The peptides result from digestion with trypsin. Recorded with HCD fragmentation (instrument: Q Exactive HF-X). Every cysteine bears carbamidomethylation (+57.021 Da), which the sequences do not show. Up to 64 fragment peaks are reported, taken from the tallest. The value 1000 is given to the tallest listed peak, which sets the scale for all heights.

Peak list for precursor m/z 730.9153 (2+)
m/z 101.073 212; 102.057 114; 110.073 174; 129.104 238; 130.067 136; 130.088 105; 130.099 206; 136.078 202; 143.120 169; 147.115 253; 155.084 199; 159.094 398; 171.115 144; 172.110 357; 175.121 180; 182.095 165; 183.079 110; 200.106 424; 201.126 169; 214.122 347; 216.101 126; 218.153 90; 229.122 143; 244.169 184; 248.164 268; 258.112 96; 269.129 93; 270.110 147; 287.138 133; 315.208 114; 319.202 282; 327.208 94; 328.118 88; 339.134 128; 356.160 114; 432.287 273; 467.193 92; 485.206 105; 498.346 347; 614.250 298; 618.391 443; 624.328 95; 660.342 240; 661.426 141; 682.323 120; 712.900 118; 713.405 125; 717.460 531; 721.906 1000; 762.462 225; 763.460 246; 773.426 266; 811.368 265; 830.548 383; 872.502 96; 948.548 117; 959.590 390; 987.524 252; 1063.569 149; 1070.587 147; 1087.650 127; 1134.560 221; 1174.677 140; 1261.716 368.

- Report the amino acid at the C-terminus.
  That is lysine (K).

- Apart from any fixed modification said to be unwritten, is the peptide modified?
  None to report.

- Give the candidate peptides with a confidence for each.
  QASSQEIVSVLATK
Conf.: 99%

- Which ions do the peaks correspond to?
  y1 = 147.12, y2 = 248.16, y3 = 319.20, y4 = 432.29, y6 = 618.39, y7 = 717.46, y8 = 830.55, y9 = 959.59, y10 = 1087.65, y11 = 1174.68, y12 = 1261.72, b2 = 200.11, b3 = 287.14, y1-H2O = 129.10, y1-NH3 = 130.09, b2-H2O = 182.10, b2-NH3 = 183.08, b3-H2O = 269.13, b3-NH3 = 270.11, b4-H2O = 356.16, b5-NH3 = 485.21, b6-NH3 = 614.25, a1 = 101.07, a2 = 172.11, prec-H2O++ = 721.91, internal-SQ = 216.10, internal-QE = 258.11, immonium E = 102.06
Probably co-isolated: GGVIM[+15.9949]DVINAEQAK [z=2] - b3 = 214.12, y2 = 218.15, b4 = 327.21, y6 = 660.34, y7 = 773.43, y9 = 987.52, y10 = 1134.56